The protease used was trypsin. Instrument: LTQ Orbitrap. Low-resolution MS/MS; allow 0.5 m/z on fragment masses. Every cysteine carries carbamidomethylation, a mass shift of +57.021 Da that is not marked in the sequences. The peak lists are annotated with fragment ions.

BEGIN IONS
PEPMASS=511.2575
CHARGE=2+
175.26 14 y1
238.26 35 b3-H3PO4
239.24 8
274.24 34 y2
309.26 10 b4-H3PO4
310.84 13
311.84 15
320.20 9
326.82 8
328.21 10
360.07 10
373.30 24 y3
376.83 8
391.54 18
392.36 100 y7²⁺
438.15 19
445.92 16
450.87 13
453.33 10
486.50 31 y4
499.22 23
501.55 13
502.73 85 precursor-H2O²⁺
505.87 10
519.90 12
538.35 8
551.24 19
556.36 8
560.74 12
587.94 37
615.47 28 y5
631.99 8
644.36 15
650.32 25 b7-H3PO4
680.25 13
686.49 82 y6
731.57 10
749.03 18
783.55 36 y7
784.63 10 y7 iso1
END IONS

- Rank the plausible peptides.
  S(+79.97)APAELVVR, probability 99%

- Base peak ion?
  For m/z 392.36, the assignment is y7²⁺: the last 7 residues (PAELVVR), charge 2+.